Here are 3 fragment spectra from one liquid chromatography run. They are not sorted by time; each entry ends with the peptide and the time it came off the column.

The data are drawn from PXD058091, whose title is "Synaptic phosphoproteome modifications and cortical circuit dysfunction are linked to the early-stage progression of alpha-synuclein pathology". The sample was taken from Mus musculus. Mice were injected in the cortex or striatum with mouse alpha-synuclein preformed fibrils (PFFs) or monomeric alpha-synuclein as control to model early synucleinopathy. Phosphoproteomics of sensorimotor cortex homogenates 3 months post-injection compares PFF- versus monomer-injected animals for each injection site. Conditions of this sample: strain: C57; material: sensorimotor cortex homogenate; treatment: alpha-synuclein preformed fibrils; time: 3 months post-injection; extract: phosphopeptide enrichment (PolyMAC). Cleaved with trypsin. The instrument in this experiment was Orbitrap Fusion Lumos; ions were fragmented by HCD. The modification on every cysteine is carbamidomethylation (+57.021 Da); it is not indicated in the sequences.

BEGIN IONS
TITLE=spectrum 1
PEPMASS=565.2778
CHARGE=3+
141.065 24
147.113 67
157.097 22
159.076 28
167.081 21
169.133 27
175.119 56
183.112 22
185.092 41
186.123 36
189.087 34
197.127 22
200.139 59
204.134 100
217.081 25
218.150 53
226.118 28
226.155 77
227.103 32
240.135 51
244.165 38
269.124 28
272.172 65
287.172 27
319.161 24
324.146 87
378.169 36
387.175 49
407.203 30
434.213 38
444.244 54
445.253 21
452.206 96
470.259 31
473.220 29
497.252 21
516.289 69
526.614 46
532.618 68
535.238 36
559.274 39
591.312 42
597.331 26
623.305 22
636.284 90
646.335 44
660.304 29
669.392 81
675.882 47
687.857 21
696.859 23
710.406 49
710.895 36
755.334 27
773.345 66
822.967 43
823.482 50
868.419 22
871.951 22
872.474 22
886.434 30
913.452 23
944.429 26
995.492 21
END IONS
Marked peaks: 147.113 y1, 204.134 y2, 319.161 y3, 535.238 y5, 636.284 y6, 773.345 y7, 387.175 y7 2+, 886.434 y8, 159.076 b2, 186.123 y2-H2O, 755.334 y7-H2O, 378.169 y7-H2O 2+, 868.419 y8-H2O, 591.312 y11-H3PO4 2+, 141.065 b2-H2O, 269.124 b3-H2O, 597.331 b6-H3PO4, 696.859 b13-H3PO4 2+, 532.618 precursor-H3PO4 3+, 559.274 precursor-H2O 3+
Top hit: GTQKS[+79.9663]IIIHTSEDGK
Confidence: confident, 98%
tR = 19.5 min

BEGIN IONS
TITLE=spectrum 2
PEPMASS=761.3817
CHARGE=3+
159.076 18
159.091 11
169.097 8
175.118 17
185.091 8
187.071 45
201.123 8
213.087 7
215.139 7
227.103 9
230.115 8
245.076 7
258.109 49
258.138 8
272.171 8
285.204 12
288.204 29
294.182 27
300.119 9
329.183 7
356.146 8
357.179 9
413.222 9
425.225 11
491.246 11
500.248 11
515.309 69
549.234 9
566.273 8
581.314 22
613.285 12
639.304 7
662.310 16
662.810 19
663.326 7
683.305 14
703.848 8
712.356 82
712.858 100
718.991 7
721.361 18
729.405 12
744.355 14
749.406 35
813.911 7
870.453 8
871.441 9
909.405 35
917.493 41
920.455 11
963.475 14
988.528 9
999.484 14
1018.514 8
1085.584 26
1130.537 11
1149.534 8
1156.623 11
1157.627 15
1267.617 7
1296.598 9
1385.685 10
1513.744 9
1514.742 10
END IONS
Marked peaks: 175.118 y1, 413.222 y3, 581.314 y5, 749.406 y7, 917.493 y9, 988.528 y10, 1085.584 y11, 1156.623 y12, 1385.685 y15, 1513.744 y17, 813.911 y18 2+, 871.441 y19 2+, 963.475 y21 2+, 187.071 b2, 258.109 b3, 357.179 b4, 159.076 a2, 230.115 a3, 329.183 a4, 300.119 int. SPD, 1157.627 y12 isotope, 1514.742 y17 isotope
Top hit: DAAVSPDLGAGGDAPAPAPAPAHTR
Confidence: confident, 99%
tR = 36.7 min

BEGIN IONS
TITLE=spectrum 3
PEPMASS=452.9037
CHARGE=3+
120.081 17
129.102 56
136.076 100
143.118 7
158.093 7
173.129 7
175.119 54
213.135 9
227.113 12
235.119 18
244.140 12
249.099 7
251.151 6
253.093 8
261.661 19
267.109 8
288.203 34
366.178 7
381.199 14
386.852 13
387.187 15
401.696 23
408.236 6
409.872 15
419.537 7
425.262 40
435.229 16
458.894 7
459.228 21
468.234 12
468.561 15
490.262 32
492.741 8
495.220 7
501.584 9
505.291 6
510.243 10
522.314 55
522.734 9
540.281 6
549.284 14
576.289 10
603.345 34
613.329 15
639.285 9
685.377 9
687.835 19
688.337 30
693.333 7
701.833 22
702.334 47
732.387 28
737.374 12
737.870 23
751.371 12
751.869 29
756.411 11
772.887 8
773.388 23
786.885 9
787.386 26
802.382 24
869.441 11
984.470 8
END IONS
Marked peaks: 175.119 y1, 490.262 y4, 603.345 y5, 732.387 y6, 869.441 y7, 435.229 y7 2+, 984.470 y8, 492.741 y8 2+, 549.284 y9 2+, 613.329 y10 2+, 158.093 y1-NH3, 540.281 y9-H2O 2+
Top hit: MKLDHELSLDR
Confidence: confident, 99%
Probable co-eluting peptide: SRHEEHERPPFVAYPHLR/5 at m/z 452.23, with 244.140 b2, 288.203 y2, 381.199 b3, 425.262 y3, 510.243 b4, 522.314 y4, 639.285 b5, 685.377 y5, 756.411 y6
tR = 34.5 min